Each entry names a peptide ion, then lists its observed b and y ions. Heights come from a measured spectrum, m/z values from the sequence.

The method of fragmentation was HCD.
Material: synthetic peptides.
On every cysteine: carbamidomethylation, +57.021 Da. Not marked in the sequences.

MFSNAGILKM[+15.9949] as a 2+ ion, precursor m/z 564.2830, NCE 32
- 166.053=640 y1
- 279.116=410 b2
- 294.148=830 y2
- 366.148=130 b3
- 407.232=700 y3
- 520.316=100 y4
- 551.228=60 b5
- 577.338=530 y5
- 648.375=390 y6
- 762.418=180 y7
- 849.450=1000 y8
- 996.518=270 y9

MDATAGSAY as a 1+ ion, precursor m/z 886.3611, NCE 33
- 182.081=219 y1
- 247.075=890 b2
- 253.118=293 y2
- 318.112=1000 b3
- 340.150=85 y3
- 397.172=159 y4
- 419.159=463 b4
- 468.209=134 y5
- 490.197=244 b5
- 547.218=134 b6
- 569.257=73 y6
- 634.250=146 b7
- 705.287=85 b8

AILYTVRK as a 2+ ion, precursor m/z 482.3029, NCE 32
- 147.113=30 y1
- 185.128=560 b2
- 298.213=130 b3
- 303.214=30 y2
- 333.700=70 y5²⁺
- 390.242=340 y6²⁺
- 402.282=70 y3
- 446.784=60 y7²⁺
- 503.330=460 y4
- 666.393=870 y5
- 779.477=1000 y6
- 892.561=10 y7

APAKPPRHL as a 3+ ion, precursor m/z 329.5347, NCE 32
- 132.102=30 y1
- 169.097=90 b2
- 261.661=20 y4²⁺
- 269.161=50 y2
- 310.187=290 y5²⁺
- 374.235=30 y6²⁺
- 409.753=10 y7²⁺
- 425.262=70 y3
- 522.315=330 y4
- 619.367=1000 y5
- 747.462=60 y6
- 818.500=80 y7

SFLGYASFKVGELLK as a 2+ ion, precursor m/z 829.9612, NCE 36
- 147.113=280 y1
- 235.108=1000 b2
- 260.197=210 y2
- 348.192=140 b3
- 373.281=110 y3
- 405.213=180 b4
- 502.324=50 y4
- 510.808=40 y9²⁺
- 546.327=40 y10²⁺
- 559.345=310 y5
- 568.277=30 b5
- 627.858=30 y11²⁺
- 639.314=30 b6
- 656.369=90 y12²⁺
- 658.413=280 y6
- 712.911=50 y13²⁺
- 786.508=180 y7
- 933.577=120 y8
- 1020.609=240 y9
- 1091.646=250 y10
- 1100.578=20 b10
- 1254.709=60 y11
- 1286.642=20 b12
- 1311.731=180 y12
- 1424.815=40 y13

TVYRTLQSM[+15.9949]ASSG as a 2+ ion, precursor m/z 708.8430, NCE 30
- 163.071=310 y2
- 201.123=410 b2
- 250.103=210 y3
- 321.140=80 y4
- 475.259=220 b8²⁺
- 520.288=190 b4
- 548.776=230 b9²⁺
- 555.208=130 y6
- 584.295=220 b10²⁺
- 621.336=90 b5
- 627.811=90 b11²⁺
- 734.420=420 b6
- 862.478=1000 b7
- 949.510=300 b8
- 1096.546=380 b9
- 1167.583=480 b10
- 1216.563=150 y11
- 1254.615=110 b11

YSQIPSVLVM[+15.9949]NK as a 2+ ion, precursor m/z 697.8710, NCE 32
- 147.113=10 y1
- 251.103=70 b2
- 261.156=50 y2
- 379.161=490 b3
- 408.191=260 y3
- 452.252=110 y8²⁺
- 492.245=100 b4
- 507.260=160 y4
- 508.794=10 y9²⁺
- 620.344=120 y5
- 719.412=40 y6
- 775.398=20 b7
- 806.444=60 y7
- 903.497=1000 y8
- 1016.581=70 y9

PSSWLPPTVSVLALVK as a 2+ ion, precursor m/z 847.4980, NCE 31
- 147.113=20 y1
- 185.092=50 b2
- 246.181=20 y2
- 272.124=130 b3
- 430.302=20 y4
- 458.203=240 b4
- 513.832=10 y10²⁺
- 543.386=30 y5
- 562.358=210 y11²⁺
- 571.287=110 b5
- 668.340=20 b6
- 729.487=40 y7
- 929.603=20 y9
- 1026.656=90 y10
- 1123.708=1000 y11
- 1151.609=20 b11
- 1236.793=80 y12
- 1422.872=20 y13
- 1509.904=10 y14

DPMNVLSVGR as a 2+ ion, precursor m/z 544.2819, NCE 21
- 175.119=30 y1
- 213.087=140 b2
- 232.140=160 y2
- 331.209=110 y3
- 344.127=140 b3
- 418.241=460 y4
- 438.242=140 y8²⁺
- 458.170=300 b4
- 486.768=210 y9²⁺
- 531.325=1000 y5
- 557.239=580 b5
- 630.393=370 y6
- 670.323=220 b6
- 744.436=550 y7
- 757.355=30 b7
- 856.423=30 b8
- 875.477=170 y8

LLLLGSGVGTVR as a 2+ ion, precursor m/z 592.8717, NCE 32
- 175.119=40 y1
- 227.175=860 b2
- 274.187=10 y2
- 340.259=330 b3
- 375.235=10 y3
- 423.246=20 y9²⁺
- 432.257=90 y4
- 453.344=20 b4
- 479.788=20 y10²⁺
- 531.325=30 y5
- 588.346=120 y6
- 675.378=160 y7
- 732.400=1000 y8
- 845.484=560 y9
- 958.568=370 y10
- 1071.652=20 y11

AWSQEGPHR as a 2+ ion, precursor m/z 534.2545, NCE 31
- 175.119=160 y1
- 258.124=320 b2
- 312.178=10 y2
- 345.156=40 b3
- 362.180=30 y6²⁺
- 405.696=130 y7²⁺
- 409.231=250 y3
- 466.252=320 y4
- 498.736=110 y8²⁺
- 595.295=220 y5
- 723.353=180 y6
- 810.385=1000 y7
- 893.390=20 b8

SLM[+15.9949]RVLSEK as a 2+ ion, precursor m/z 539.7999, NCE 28
- 147.113=840 y1
- 201.123=230 b2
- 276.155=260 y2
- 288.174=40 y5²⁺
- 302.168=30 b5²⁺
- 363.187=650 y3
- 402.226=30 b7²⁺
- 439.742=110 y7²⁺
- 466.747=80 b8²⁺
- 476.271=180 y4
- 496.284=120 y8²⁺
- 504.260=100 b4
- 575.340=110 y5
- 603.328=200 b5
- 716.412=680 b6
- 731.441=100 y6
- 803.444=430 b7
- 878.476=250 y7
- 932.487=1000 b8